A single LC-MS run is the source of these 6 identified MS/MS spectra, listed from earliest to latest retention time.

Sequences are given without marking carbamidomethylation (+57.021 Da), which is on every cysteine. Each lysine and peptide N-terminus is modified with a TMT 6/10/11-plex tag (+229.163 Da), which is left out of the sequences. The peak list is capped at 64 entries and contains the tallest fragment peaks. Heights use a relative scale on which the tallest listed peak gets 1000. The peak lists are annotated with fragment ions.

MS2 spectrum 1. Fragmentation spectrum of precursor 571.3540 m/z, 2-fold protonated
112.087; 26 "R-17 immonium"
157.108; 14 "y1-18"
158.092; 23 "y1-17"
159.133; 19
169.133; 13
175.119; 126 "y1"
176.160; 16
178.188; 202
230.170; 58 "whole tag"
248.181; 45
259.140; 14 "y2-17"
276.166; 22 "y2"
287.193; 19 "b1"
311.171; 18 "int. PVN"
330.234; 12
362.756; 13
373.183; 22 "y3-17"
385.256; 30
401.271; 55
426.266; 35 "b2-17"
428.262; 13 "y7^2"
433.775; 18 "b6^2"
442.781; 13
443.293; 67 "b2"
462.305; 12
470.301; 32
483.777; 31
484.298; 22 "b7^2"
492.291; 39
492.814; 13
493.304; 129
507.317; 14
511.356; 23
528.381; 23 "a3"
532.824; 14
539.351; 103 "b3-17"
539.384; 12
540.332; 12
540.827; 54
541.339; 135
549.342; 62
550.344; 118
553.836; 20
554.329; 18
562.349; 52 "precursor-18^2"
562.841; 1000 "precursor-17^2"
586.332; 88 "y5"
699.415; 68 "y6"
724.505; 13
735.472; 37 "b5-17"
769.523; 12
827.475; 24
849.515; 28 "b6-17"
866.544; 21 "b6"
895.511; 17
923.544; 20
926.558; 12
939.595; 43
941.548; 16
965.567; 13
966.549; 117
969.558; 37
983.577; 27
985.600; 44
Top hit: GRIPVNTR
Chance of being right: 0.95
Could also be: none close
Elemental formula: C46[13C]4H89N16[15N]O13
Calculated mass: 1140.6930 Da
Matched intensity: 55%
Protein match: Dihydrolipoyl dehydrogenase, mitochondrial (DLD, P09622)

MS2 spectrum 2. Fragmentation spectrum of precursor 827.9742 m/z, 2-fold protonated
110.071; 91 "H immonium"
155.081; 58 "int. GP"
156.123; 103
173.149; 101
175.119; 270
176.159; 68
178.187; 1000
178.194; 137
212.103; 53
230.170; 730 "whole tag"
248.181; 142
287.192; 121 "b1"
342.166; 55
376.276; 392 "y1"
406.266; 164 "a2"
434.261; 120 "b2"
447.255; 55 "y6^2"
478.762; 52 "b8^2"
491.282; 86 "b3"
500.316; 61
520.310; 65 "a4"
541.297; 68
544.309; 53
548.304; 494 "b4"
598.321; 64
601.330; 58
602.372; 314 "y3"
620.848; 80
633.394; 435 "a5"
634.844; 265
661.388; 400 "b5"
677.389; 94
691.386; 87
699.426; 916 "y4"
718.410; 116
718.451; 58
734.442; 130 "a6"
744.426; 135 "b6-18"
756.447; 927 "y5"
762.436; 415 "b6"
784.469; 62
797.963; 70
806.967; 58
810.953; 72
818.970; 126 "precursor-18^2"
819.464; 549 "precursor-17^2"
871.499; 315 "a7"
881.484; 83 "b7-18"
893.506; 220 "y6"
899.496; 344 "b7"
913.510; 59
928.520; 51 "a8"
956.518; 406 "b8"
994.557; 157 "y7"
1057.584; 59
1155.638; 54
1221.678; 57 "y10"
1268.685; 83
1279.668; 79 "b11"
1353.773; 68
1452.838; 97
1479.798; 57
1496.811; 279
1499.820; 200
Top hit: GFGGITHGPPEK
Chance of being right: 0.99
Could also be: none close
Elemental formula: C70[13C]8H121N17[15N]2O20
Calculated mass: 1653.9244 Da
Matched intensity: 67%
Protein match: Very long-chain specific acyl-CoA dehydrogenase, mitochondrial (ACADVL, P49748)

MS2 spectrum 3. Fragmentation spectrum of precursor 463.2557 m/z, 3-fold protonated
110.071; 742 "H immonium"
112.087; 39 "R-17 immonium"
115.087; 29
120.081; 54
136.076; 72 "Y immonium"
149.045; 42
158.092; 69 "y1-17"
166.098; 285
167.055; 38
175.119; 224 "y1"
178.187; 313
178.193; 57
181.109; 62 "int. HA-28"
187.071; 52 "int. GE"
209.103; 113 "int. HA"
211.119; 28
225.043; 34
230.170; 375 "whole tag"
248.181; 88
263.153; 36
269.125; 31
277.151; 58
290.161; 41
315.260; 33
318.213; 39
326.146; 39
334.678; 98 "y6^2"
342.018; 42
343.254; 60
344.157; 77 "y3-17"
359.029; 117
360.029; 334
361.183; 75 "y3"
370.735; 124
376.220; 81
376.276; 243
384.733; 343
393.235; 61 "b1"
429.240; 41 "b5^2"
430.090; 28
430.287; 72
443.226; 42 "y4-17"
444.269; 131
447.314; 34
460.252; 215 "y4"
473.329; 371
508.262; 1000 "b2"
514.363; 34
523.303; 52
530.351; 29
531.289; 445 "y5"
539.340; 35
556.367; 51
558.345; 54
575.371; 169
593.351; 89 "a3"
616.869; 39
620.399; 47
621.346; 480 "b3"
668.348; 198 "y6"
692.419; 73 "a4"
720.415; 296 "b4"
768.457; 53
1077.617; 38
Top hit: YDIVHAVGER
Chance of being right: 0.99
Could also be: none close
Elemental formula: C59[13C]4H99N16[15N]O18
Calculated mass: 1386.7459 Da
Matched intensity: 56%
Protein match: Uncharacterized protein KIAA1671 (KIAA1671, Q9BY89)

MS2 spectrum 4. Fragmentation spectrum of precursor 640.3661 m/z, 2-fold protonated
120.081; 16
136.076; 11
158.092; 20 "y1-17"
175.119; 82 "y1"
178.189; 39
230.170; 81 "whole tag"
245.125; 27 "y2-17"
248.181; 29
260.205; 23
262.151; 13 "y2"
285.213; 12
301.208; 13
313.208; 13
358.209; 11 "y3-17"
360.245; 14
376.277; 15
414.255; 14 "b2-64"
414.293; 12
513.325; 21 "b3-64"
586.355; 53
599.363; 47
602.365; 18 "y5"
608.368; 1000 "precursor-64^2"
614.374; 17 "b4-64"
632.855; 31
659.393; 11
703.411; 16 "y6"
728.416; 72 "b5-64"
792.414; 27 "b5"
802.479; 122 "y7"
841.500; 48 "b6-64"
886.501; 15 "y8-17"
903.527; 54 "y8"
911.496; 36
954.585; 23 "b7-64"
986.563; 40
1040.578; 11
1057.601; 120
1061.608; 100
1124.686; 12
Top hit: M(+15.99)TVTNLLSR
Chance of being right: 0.99
Could also be: none close
Elemental formula: C51[13C]4H99N14[15N]O17S
Calculated mass: 1278.7169 Da
Matched intensity: 72%
Protein match: Leiomodin-1 (LMOD1, P29536)

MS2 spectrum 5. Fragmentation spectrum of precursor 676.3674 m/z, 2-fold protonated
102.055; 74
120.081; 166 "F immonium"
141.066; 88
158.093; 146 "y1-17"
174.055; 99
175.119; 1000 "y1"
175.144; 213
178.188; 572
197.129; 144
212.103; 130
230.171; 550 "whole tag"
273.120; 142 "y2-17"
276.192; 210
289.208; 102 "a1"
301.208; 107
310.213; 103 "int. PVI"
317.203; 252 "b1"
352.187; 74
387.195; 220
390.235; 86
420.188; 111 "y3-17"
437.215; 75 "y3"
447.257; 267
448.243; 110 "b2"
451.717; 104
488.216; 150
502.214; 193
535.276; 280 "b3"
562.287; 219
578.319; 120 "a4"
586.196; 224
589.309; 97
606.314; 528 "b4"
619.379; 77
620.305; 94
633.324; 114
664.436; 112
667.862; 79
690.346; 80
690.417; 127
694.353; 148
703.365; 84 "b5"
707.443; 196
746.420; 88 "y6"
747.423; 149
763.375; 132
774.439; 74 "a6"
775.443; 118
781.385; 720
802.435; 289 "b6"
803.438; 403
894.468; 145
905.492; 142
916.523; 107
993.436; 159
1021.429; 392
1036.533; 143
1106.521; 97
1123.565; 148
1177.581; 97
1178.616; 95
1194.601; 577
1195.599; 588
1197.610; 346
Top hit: SMSAPVIFDR
Chance of being right: 0.99
Could also be: none close
Elemental formula: C57[13C]4H99N14[15N]O17S
Calculated mass: 1350.7169 Da
Matched intensity: 32%
Protein match: Sorting nexin-2 (SNX2, O60749)

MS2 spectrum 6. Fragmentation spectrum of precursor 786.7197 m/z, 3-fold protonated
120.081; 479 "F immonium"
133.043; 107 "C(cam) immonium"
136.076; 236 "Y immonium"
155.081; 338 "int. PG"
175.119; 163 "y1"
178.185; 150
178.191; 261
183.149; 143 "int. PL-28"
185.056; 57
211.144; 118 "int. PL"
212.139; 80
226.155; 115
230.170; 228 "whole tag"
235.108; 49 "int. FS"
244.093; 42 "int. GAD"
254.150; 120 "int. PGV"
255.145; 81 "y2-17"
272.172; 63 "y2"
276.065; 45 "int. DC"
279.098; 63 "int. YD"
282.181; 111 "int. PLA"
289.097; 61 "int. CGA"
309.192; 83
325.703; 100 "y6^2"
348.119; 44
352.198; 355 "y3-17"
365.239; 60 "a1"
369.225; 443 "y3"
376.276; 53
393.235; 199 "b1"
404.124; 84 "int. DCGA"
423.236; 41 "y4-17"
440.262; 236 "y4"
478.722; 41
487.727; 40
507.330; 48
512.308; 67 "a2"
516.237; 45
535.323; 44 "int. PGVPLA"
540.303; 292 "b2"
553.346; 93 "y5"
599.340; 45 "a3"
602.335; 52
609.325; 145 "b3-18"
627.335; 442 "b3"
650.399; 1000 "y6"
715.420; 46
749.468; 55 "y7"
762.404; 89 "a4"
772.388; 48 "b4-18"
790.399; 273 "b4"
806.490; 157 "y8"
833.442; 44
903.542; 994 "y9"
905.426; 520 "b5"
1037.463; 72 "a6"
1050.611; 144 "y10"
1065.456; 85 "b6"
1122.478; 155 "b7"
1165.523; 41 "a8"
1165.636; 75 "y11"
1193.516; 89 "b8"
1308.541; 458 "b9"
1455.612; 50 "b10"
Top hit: YFSYDCGADFPGVPLAPPR
Chance of being right: 0.99
Could also be: none close
Elemental formula: C107[13C]4H157N24[15N]O30S
Calculated mass: 2357.1353 Da
Matched intensity: 89%
Protein match: Laminin subunit beta-2 (LAMB2, P55268)

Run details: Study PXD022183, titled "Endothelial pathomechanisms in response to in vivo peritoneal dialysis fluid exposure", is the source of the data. Taxon: Homo sapiens. Enzymatic digestion was performed using trypsin. Spectra from Q Exactive, fragmentation method HCD.